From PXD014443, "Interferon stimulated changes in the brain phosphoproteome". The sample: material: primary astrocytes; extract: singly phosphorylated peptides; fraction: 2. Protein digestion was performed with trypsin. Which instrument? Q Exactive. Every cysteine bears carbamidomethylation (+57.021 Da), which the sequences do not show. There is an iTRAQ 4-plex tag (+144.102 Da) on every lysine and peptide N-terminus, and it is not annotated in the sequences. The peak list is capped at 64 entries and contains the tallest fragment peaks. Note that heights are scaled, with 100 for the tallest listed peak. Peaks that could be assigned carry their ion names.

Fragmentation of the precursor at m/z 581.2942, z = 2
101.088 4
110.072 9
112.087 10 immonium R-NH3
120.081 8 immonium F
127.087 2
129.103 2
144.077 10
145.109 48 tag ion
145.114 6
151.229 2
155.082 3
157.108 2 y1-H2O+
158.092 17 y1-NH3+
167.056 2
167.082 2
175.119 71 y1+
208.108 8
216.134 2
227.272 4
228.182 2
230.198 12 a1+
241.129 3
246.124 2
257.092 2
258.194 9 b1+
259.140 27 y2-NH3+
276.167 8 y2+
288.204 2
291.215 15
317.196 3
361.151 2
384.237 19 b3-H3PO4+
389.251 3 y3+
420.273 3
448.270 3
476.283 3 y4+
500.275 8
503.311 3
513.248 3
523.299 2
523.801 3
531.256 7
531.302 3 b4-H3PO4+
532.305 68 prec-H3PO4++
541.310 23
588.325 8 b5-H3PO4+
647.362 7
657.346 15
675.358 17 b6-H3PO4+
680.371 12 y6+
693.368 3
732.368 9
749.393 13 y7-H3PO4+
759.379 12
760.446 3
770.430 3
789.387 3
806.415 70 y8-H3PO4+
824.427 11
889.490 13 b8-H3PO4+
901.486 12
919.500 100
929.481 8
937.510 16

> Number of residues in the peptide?
Peptide length = 9 residues.

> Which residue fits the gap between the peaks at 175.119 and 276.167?
The spacing comes out at 101.048. That corresponds to threonine (T), residue mass 101.048.

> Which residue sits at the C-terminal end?
R, that is, arginine.

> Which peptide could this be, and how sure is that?
LGS[+79.9663]FGSITR (0.99)